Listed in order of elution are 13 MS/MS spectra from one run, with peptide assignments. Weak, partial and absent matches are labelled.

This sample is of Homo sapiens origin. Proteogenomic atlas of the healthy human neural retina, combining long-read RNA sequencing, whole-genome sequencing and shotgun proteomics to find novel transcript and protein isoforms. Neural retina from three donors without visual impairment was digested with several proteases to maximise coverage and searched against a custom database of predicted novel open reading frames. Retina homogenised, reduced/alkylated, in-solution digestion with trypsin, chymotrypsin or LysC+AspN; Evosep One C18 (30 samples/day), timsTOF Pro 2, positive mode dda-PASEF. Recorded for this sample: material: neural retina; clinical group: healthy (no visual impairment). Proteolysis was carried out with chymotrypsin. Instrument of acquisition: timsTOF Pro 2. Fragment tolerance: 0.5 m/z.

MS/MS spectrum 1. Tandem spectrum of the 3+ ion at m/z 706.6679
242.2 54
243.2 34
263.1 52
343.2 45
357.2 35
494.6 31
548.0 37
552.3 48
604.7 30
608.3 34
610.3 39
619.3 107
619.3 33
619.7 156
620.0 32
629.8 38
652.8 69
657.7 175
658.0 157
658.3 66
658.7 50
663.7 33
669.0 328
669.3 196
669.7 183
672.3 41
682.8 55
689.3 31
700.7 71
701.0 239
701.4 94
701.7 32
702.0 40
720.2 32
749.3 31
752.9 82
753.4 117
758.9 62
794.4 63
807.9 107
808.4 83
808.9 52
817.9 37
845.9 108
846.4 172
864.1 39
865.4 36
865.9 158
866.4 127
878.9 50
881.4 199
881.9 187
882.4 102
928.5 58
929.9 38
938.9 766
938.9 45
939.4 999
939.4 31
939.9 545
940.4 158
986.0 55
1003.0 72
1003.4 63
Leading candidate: LKDAGEAEEGKRDKNDVDE
Chance of being right: 99%
Modifications: none
Chemical formula: C85H140N26O37
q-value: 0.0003
Protein match: S-arrestin (SAG, P10523)
Species: Homo sapiens
Cleavage: one end was not made by the enzyme
Stretches of unproven order: G5-E6, A7-E8, E9-D16
Peak labels: 939.4 is y17++, 669.0 is y18+++, 881.4 is y16++, 657.7 is b18+++, 619.7 is b17+++, 845.9 is y15++, 808.4 is y14-H2O++, 752.9 is y13++, 1003.0 is y18++, 652.8 is y11++, 928.5 is b17++, 986.0 is b18++, 242.2 is b2, 263.1 is y2, 878.9 is b16++, 357.2 is b3

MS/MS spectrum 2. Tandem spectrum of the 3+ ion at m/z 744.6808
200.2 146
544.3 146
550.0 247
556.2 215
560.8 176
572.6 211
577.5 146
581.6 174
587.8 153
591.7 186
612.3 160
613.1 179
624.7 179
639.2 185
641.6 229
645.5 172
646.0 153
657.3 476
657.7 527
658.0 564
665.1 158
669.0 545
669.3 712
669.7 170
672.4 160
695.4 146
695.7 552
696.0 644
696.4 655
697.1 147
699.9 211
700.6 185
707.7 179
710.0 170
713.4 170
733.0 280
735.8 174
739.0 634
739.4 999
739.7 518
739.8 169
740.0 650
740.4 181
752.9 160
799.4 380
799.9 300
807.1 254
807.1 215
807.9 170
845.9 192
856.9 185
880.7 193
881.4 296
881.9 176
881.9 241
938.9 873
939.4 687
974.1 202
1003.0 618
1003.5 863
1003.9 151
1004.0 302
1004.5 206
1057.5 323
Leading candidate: NLKDAGEAEEGKRDKNDVDE
Chance of being right: 90%
Modifications: none
Chemical formula: C89H146N28O39
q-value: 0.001
Protein match: S-arrestin (SAG, P10523)
Species: Homo sapiens
Cleavage: one end was not made by the enzyme
Stretches of unproven order: N1-L2, G6-E7, G11-R13, D14-V18
Peak labels: 938.9 is y17++, 1003.5 is y18++, 669.3 is y18+++, 696.0 is b19+++, 739.0 is prec-H2O+++, 657.7 is b18+++, 799.4 is b8, 1057.5 is b10, 881.4 is y16++, 699.9 is b13++, 845.9 is y15++, 752.9 is y13++, 200.2 is a2

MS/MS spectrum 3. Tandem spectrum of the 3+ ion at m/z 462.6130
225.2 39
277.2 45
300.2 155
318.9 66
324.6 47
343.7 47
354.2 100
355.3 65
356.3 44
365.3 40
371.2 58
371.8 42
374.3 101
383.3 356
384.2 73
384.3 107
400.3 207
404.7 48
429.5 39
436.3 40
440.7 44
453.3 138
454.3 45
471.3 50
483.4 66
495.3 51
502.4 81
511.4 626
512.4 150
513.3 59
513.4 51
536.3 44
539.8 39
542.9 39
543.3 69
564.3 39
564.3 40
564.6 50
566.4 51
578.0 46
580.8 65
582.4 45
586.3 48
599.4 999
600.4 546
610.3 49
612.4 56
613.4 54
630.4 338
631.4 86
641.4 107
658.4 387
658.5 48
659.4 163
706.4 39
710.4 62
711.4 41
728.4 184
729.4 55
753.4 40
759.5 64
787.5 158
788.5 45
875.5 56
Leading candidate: RLIQFEPQKVK
Chance of being right: 99%
Modifications: none
Chemical formula: C64H108N18O16
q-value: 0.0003
Protein match: Recoverin (RCVRN, P35243)
Species: Homo sapiens
Cleavage: one end was not made by the enzyme
Stretches of unproven order: R1-I3, K9-K11
Peak labels: 599.4 is y5, 511.4 is b4, 658.4 is b5, 383.3 is b3, 728.4 is y6, 787.5 is b6, 300.2 is y5++, 512.4 is b4 isotope, 641.4 is b5-NH3, 374.3 is y3, 502.4 is y4, 384.2 is b3 isotope, 875.5 is y7, 729.4 is y6 isotope, 788.5 is b6 isotope

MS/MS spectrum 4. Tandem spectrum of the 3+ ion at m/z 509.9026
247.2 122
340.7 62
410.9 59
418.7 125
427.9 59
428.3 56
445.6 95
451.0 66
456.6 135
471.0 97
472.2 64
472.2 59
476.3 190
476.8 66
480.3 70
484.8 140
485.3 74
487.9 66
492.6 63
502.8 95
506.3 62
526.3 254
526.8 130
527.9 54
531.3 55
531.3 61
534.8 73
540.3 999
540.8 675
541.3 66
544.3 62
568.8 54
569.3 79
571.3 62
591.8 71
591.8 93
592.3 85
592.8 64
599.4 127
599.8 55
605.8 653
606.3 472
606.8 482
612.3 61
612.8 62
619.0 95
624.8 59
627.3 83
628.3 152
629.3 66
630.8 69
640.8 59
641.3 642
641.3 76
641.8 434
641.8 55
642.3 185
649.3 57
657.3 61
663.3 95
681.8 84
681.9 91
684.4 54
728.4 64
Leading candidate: RWLHNEDQMAVE
Chance of being right: 99%
Modifications: none
Chemical formula: C65H98N20O21S
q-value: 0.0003
Protein match: Transaldolase (TALDO1, P37837)
Species: Homo sapiens
Cleavage: one end was not made by the enzyme
Stretches of unproven order: R1-E6, V11-E12
Peak labels: 540.3 is b8++, 605.8 is b9++, 641.3 is b10++, 476.3 is b7++, 418.7 is b6++, 247.2 is y2, 681.9 is b11-H2O++

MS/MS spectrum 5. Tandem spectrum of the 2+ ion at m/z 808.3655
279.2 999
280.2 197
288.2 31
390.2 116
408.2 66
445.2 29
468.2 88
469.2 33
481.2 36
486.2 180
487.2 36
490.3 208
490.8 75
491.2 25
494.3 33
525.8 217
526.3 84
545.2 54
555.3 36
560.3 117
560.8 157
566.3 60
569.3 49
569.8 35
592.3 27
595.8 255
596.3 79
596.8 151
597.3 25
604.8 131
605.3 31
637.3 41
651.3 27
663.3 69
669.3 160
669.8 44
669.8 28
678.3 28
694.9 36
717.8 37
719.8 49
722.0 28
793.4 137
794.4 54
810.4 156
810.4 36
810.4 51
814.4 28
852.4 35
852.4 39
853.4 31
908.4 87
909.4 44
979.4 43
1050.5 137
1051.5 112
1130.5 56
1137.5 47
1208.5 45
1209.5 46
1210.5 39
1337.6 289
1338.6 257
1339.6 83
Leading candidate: HSSSSPPIDAASAEPY
Chance of being right: 99%
Modifications: none
Chemical formula: C69H102N18O27
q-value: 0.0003
Protein match: Microtubule-associated protein 1B (MAP1B, P46821)
Species: Homo sapiens
Cleavage: one end was not made by the enzyme
Stretches of unproven order: H1-S5, P6-I8, P15-Y16
Peak labels: 279.2 is y2, 1337.6 is b14, 1338.6 is b14 isotope, 525.8 is b11++, 490.3 is b10++, 486.2 is b5, 669.3 is b14++, 793.4 is b8, 1050.5 is b11, 604.8 is b13++, 390.2 is y3-H2O, 1051.5 is b11 isotope, 468.2 is b5-H2O, 908.4 is b9, 663.3 is b7-NH3, 408.2 is y3, 566.3 is y5, 1130.5 is y11, 794.4 is b8 isotope, 1137.5 is b12, 1208.5 is b13, 909.4 is b9 isotope, 979.4 is b10, 637.3 is y6, 487.2 is b5 isotope, 555.3 is a6

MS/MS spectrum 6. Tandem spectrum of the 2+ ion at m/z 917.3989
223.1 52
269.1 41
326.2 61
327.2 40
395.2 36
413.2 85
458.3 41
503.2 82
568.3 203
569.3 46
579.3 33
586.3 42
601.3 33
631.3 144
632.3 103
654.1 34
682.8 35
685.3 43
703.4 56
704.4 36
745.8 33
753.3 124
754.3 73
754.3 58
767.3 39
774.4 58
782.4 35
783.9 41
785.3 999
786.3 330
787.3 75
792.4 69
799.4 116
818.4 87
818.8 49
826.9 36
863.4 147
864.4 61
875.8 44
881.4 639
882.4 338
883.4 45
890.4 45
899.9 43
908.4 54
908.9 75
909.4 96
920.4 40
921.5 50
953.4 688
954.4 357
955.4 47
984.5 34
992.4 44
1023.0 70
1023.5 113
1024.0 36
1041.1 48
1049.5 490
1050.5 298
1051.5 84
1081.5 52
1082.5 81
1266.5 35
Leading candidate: SYPGYGQQPAPSSTSGSY
Chance of being right: 90%
Modifications: none
Chemical formula: C80H112N20O30
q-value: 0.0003
Protein match: RNA-binding protein FUS (FUS, P35637)
Species: Homo sapiens
Cleavage: one end was not made by the enzyme
Stretches of unproven order: S1-Y5, G6-Q7, P9-A10, P11-S12, S13-T14, S17-Y18
Peak labels: 785.3 is y8, 953.4 is y10, 881.4 is b8, 1049.5 is b10, 954.4 is y10 isotope, 882.4 is b8 isotope, 786.3 is y8 isotope, 1050.5 is b10 isotope, 568.3 is b5, 863.4 is b8-H2O, 753.3 is b7, 413.2 is y4, 754.3 is b7 isotope, 326.2 is y3, 908.4 is prec-H2O++, 223.1 is a2, 1081.5 is y11, 569.3 is b5 isotope, 269.1 is y2, 767.3 is y8-H2O, 395.2 is y4-H2O, 1266.5 is y13, 601.3 is y6

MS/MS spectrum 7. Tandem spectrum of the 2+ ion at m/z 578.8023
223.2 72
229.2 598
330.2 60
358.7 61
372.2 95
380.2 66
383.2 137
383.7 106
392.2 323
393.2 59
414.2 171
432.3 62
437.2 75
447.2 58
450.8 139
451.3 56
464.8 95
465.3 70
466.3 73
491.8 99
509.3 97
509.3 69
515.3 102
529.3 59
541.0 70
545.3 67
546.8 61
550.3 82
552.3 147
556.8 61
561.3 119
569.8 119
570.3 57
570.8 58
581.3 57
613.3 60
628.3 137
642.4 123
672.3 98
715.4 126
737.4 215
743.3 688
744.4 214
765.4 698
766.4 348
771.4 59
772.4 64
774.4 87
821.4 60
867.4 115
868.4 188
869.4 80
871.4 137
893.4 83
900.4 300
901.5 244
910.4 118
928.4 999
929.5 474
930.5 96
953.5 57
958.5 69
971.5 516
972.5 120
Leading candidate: GKAEELHYPL
Chance of being right: 99%
Modifications: none
Chemical formula: C53H81N13O16
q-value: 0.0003
Protein match: Reticulocalbin-2 (RCN2, Q14257)
Species: Homo sapiens
Cleavage: one end was not made by the enzyme
Stretches of unproven order: P9-L10
Peak labels: 928.4 is b8, 765.4 is b7, 229.2 is y2 or a3, 971.5 is y8, 929.5 is b8 isotope, 766.4 is b7 isotope, 392.2 is y3, 900.4 is y7, 737.4 is a7, 450.8 is y7++, 628.3 is b6, 383.2 is b7++, 642.4 is y5, 972.5 is y8 isotope, 569.8 is prec-H2O++, 910.4 is b8-H2O, 515.3 is b5, 464.8 is b8++, 550.3 is y9++, 771.4 is y6, 393.2 is y3 isotope, 529.3 is y4, 953.5 is y8-H2O

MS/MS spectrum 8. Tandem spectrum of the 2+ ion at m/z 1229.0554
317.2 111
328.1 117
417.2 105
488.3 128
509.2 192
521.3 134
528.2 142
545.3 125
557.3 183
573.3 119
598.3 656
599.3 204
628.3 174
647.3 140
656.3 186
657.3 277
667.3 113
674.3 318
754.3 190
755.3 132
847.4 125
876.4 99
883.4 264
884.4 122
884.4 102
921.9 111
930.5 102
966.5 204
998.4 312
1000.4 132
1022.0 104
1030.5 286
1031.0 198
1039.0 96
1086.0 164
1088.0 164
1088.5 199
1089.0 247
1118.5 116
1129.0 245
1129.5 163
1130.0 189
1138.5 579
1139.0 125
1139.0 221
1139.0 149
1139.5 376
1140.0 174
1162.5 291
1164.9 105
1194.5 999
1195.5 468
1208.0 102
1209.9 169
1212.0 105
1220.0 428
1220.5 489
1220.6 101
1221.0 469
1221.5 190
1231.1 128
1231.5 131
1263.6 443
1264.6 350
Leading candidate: SISEGTVSDKSATPVDEGVAEDTY
Chance of being right: 99%
Modifications: none
Chemical formula: C102H161N25O45
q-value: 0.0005
Protein match: Microtubule-associated protein 1B (MAP1B, P46821)
Species: Homo sapiens
Cleavage: one end was not made by the enzyme
Stretches of unproven order: S1-I2, S3-E4, G5-V7, S8-D9, K10-A12, P14-V15, G18-V19, A20-T23
Peak labels: 1194.5 is y11, 598.3 is y5, 1138.5 is b23++, 1220.5 is prec-H2O++, 1221.0 is prec-NH3++, 1195.5 is y11 isotope, 1263.6 is b13, 1264.6 is b13 isotope, 674.3 is b7, 998.4 is y9, 1162.5 is b12, 883.4 is y8, 1129.0 is y22++, 599.3 is y5 isotope, 509.2 is y4-H2O, 754.3 is y7, 656.3 is b7-H2O, 557.3 is b6-H2O, 884.4 is y8 isotope, 417.2 is b4, 876.4 is b9

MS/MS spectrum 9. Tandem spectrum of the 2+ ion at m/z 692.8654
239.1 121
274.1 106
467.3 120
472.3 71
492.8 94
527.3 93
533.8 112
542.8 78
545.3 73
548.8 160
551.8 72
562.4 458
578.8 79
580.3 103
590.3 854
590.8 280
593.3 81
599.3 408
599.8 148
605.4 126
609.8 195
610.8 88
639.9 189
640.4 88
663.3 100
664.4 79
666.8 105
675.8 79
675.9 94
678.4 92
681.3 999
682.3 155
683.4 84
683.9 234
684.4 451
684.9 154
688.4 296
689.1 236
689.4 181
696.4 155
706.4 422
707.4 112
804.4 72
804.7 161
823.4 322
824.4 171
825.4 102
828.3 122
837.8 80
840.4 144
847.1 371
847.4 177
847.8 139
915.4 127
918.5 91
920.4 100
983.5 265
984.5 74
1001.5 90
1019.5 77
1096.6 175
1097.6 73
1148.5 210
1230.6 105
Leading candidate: HSIELNEPPLVH
Chance of being right: 40%
Close rivals: something unlisted (60%)
Peak labels: 562.4 is y5, 823.4 is b7, 683.9 is prec-H2O++, 824.4 is b7 isotope, 467.3 is b4, 1230.6 is y11-NH3, 580.3 is b5, 920.4 is b8, 918.5 is y8, 545.3 is y5-NH3

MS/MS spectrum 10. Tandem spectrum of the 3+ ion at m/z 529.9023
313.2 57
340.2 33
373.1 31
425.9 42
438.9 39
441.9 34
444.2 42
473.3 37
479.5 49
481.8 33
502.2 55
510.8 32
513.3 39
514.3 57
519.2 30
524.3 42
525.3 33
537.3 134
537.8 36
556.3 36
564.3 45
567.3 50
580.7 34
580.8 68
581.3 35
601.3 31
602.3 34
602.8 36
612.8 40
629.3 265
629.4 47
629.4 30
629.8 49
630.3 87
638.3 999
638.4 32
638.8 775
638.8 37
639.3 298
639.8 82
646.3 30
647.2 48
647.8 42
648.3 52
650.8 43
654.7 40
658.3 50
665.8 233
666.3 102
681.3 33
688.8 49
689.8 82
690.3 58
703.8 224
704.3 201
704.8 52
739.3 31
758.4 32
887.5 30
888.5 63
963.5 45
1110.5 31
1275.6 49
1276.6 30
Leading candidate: KGKSEVEEWSDMY
Chance of being right: 99%
Modifications: none
Chemical formula: C69H102N16O25S
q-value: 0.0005
Protein match: Cell adhesion molecule 1 (CADM1, Q9BY67)
Species: Homo sapiens
Stretches of unproven order: K1-V6
Peak labels: 638.3 is b11++, 629.3 is b6, 703.8 is b12++, 537.3 is b9++, 580.8 is b10++, 313.2 is y2, 1275.6 is b11, 444.2 is b8++, 513.3 is b5-NH3, 758.4 is b7, 887.5 is b8, 1276.6 is b11 isotope

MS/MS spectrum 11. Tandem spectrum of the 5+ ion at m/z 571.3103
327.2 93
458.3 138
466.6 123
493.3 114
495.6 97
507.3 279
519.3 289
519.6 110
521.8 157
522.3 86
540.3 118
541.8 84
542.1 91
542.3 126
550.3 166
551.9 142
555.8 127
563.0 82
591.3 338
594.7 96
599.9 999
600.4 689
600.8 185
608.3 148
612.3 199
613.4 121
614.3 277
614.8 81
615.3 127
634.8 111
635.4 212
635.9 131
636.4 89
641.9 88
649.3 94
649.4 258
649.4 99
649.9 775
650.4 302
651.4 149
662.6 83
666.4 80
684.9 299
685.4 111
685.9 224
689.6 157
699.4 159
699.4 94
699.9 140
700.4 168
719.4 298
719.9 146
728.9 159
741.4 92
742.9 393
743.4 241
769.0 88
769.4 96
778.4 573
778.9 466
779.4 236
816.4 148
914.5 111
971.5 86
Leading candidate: VGSKTREGVVQGVASVAEKTKEQASHLG
Chance of being right: 90%
Modifications: none
Chemical formula: C120H206N38O42
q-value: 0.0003
Protein match: Beta-synuclein (SNCB, Q16143)
Species: Homo sapiens
Cleavage: one end was not made by the enzyme
Stretches of unproven order: V1-V9, Q11-G12, V13-A14, S15-K21, Q23-G28
Peak labels: 599.9 is b12++, 649.9 is y12++ or b13++, 778.4 is y15++ or b16++, 742.9 is y14++, 684.9 is b14++, 507.3 is b10++, 612.3 is y6, 914.5 is b9, 741.4 is y7

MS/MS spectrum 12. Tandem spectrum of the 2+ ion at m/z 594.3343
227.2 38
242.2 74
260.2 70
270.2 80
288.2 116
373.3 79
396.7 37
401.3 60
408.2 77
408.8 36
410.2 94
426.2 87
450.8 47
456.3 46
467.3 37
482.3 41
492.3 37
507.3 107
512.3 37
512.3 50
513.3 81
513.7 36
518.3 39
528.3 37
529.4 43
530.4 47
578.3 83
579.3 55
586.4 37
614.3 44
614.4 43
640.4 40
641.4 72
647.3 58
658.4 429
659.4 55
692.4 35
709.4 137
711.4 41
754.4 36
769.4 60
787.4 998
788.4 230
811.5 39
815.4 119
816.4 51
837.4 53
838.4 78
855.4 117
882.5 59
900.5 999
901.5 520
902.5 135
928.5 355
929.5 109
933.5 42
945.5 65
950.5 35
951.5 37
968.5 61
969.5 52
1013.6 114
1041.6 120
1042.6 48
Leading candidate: SSILEERILGA
Chance of being right: 99%
Modifications: none
Chemical formula: C51H90N14O18
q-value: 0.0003
Protein match: ATP synthase F(1) complex subunit alpha, mitochondrial (ATP5F1A, P25705)
Species: Homo sapiens
Cleavage: one end was not made by the enzyme
Stretches of unproven order: G10-A11
Peak labels: 900.5 is y8, 787.4 is y7, 901.5 is y8 isotope, 658.4 is y6, 928.5 is b8, 788.4 is y7 isotope, 1041.6 is b9, 815.4 is b7, 288.2 is b3, 1013.6 is y9, 929.5 is b8 isotope, 507.3 is y9++, 270.2 is b3-H2O, 242.2 is y3-H2O, 769.4 is y7-H2O, 401.3 is b4, 882.5 is y8-H2O, 816.4 is b7 isotope, 1042.6 is b9 isotope, 450.8 is y8++, 530.4 is b5, 529.4 is y5, 640.4 is y6-H2O

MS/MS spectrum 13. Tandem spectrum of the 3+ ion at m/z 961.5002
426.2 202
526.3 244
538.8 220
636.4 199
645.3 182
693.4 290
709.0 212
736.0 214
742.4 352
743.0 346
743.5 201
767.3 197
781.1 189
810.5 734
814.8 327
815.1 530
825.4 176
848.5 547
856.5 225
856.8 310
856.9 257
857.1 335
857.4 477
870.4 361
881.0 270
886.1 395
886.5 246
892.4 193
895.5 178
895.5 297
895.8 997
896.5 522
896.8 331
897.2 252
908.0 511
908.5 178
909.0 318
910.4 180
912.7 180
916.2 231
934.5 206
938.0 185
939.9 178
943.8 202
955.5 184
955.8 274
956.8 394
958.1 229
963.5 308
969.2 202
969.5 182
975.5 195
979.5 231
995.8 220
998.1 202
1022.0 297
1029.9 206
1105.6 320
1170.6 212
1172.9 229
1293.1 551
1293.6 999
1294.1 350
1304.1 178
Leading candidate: NKTAPVQAPPAPVIVTETPEPAM(+15.99)TSGVY as its M+1 isotope
Chance of being right: 70%
Close rivals: YLKHLSKVKKIPSDFEGSGYTDLQE (10%); something unlisted (20%)
The evidence is split between these peptides.
Peak labels for the first candidate: 810.5 is b8, 908.0 is b18++, 857.4 is b17++, 956.8 is b19++, 742.4 is b15++, 1105.6 is b22++, 526.3 is y5, 636.4 is b13++, 955.5 is prec-H2O+++